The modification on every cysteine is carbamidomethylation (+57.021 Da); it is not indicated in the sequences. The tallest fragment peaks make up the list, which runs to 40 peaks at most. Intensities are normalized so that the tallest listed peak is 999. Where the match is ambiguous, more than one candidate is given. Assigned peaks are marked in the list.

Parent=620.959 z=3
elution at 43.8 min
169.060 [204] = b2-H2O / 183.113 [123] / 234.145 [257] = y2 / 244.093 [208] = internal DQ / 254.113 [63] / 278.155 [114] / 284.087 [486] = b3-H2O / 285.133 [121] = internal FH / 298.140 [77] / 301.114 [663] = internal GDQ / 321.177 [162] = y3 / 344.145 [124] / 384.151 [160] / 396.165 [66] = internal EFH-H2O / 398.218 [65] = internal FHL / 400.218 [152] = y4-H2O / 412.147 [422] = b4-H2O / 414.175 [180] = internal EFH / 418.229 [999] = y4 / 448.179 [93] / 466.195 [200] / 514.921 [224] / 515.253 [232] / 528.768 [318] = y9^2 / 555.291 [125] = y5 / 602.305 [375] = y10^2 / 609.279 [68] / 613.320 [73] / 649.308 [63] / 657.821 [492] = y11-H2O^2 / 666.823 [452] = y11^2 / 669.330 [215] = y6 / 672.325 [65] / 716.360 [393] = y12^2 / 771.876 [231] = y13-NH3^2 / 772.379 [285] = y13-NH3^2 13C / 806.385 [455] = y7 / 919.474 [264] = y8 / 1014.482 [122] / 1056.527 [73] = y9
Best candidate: EGDQVEFHLHNHPSSK
Probability: 99%
Close rivals: n/a
Mods: none
Elemental formula: C80H117N25O27
Calculated mass: 1859.8551 Da
Matched intensity: 81%
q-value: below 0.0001
From protein: Copper-containing nitrite reductase (B9G79_06270, A0A1Z3N6X4)
Protein positions: 91-106
Residues the ladder does not order: E1-Q4, S15-K16

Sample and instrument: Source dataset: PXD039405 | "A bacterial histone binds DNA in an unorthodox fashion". Recorded for this sample: organism: Bdellovibrio bacteriovorus; material: cells; extract: whole cell extract; method: Q Exactive, HCD, 120 min gradient. The protease used was trypsin. How were the ions fragmented? By HCD.